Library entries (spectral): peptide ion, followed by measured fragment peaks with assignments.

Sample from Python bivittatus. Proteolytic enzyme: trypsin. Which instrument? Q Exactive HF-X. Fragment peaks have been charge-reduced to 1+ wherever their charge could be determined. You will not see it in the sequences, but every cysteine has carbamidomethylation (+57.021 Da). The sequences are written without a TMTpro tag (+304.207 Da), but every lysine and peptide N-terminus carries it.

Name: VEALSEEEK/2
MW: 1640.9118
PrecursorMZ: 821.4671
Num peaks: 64
110.0715 25
173.1495 21
175.1188 26
179.1696 22
209.7946 23
230.1700 193
232.1768 31
233.1800 68
248.1937 18
305.2141 180 cleaved tag
323.2247 36
325.1501 23
376.2878 76 a1+
388.2877 44
390.3032 78
396.1875 57
404.2827 193 b1+
418.2982 232
420.2410 25
451.3196 184 y1+
501.3344 17
505.3320 17 a2+
519.3459 142
521.2887 18
533.3251 155 b2+
548.3721 18
576.3669 23 a3+
580.3625 76 y2+
604.3624 156 b3+
604.4348 30
614.4192 33
632.4298 95
689.4514 75 a4+
709.4052 85 y3+
717.4473 130 b4+
720.4952 16
757.4195 48
786.4682 18 b5-H2O+
803.4965 15
804.4783 166 b5+
838.4478 46 y4+
915.5115 28 b6-H2O+
925.4798 146 y5+
933.5201 66 b6+
1038.5638 60 y6+
1062.5634 68 b7+
1109.6022 68 y7+
1191.6062 83 b8+
1209.6188 18
1220.6331 25 y8-H2O+
1238.6421 97 y8+
1337.7101 42
1409.7400 16
1412.7549 48
1417.7961 28
1463.7629 25
1468.7822 100
1480.7797 242
1486.7990 692
1578.9351 79
1623.9086 57
1641.9167 999 precursor+
2301.1526 40
2306.1648 26
Certainty: confident, 99%

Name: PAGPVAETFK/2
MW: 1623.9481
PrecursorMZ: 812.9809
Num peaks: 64
110.0717 50
120.0811 28 imm(F)
136.0757 31
173.1497 32
175.1191 80
179.1697 25
230.1703 287
232.1769 41
233.1803 112
248.1942 21
305.2145 293 cleaved tag
323.2251 76
374.2722 29 a1+
376.2518 18
388.2882 46
406.2626 48
418.2990 32
434.2574 199
445.3095 88 a2+
451.3202 262 y1+
452.2842 26
473.2828 22
473.3049 218 b2+
530.3267 219 b3+
548.3748 20
598.3885 119 y2+
616.3992 21
627.3808 22 b4+
644.3948 52
698.4526 83 a5+
699.4361 148 y3+
722.4362 22
726.4474 179 b5+
769.4899 18 a6+
781.4785 27
797.4857 117 b6+
798.4423 18
803.9784 18 precursor-H2O++
828.4791 124 y4+
898.5307 18 a7+
899.5167 170 y5+
926.5270 133 b7+
982.5320 101
998.5889 17 y6+
1009.5670 28 b8-H2O+
1027.5743 81 b8+
1095.6375 162 y7+
1152.6589 171 y8+
1156.6357 23 b9-H2O+
1165.6301 23
1174.6440 69 b9+
1192.6689 297
1223.7009 36 y9+
1240.6753 27
1320.7512 104
1377.7740 17
1392.7827 42
1395.7917 92
1431.9460 18
1450.8209 69
1463.8173 248
1465.8092 125
1469.8320 999
2217.1218 19
Certainty: confident, 99%

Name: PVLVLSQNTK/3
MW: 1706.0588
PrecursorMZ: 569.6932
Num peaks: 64
110.0716 143
120.0810 45
136.0757 24
154.1591 20
173.1285 21 int. LS-CO
175.1190 32
181.0609 35
185.1648 18 int. VL-CO
198.0874 16 int. SQ-H2O
199.0715 15
201.1234 31 int. LS
213.1598 20 int. VL
216.0979 100 int. SQ
226.0824 19
230.1701 51
232.1765 13
233.1801 26
237.1738 40
282.1813 20
288.2028 14
305.2143 103 cleaved tag
313.1138 14
323.2249 62
324.7039 20 y3-H2O++
325.1950 15 y3-NH3++
330.1409 14 int. SQN
380.2196 39
380.7096 20
388.2876 46
388.7325 32 y4-H2O++
418.2987 23
423.1079 14
432.7403 14 y5-NH3++
451.3197 280 y1+
473.3408 67 a2+
477.2997 20
501.3354 376 b2+
534.3568 26 y2-H2O+
552.3678 208 y2+
562.3508 16
586.4247 59 a3+
613.4138 21
614.4196 999 b3+
617.3952 15
648.4006 41 y3-H2O+
649.3831 93 y3-NH3+
666.4105 225 y3+
685.4929 46 a4+
688.4296 15
689.4338 22
712.3782 13
713.4879 718 b4+
760.4166 23
777.4423 67 y4-NH3+
794.4694 31 y4+
826.5723 105 b5+
846.4644 19
863.4901 21 y5-H2O+
864.4746 52 y5-NH3+
881.5002 74 y5+
895.5944 41 b6-H2O+
913.6040 27 b6+
977.5577 13 y6-NH3+
1214.6565 15
Certainty: confident, 99%